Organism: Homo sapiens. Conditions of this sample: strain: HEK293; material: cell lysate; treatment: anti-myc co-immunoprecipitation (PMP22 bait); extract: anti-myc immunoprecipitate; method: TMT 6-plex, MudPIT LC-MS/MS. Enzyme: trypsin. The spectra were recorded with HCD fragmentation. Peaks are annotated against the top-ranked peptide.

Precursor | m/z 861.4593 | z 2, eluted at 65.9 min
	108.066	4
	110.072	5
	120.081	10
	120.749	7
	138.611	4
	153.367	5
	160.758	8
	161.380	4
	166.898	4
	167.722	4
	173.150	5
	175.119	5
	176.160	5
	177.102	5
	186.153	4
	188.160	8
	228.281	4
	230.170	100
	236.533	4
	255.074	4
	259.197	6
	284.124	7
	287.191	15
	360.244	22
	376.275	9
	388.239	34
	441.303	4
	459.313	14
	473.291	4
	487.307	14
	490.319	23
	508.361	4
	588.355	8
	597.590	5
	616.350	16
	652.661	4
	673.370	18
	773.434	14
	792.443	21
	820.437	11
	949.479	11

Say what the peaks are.
F immonium 120.081 | intact tag 230.170 | a1 259.197 | int. PAD 284.124 | b1 287.191 | a2 360.244 | y1 376.275 | b2 388.239 | a3 459.313 | y2-NH3 473.291 | b3 487.307 | y2 490.319 | a4 588.355 | b4 616.350 | b5 673.370 | y5 773.434 | a6 792.443 | b6 820.437 | b7 949.479

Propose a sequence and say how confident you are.
(+229.16)-GTVEGFEPADNK(+229.16) 99%

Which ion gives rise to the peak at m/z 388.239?
The peak at m/z 388.239 is assigned to b2, which represents the first 2 residues (GT), charge 1+.

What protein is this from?
Signal recognition particle 14 kDa protein (SRP14, P37108), residues 44 to 55.

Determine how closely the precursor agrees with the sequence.
theoretical_mz=861.4592; error=+0.2 ppm.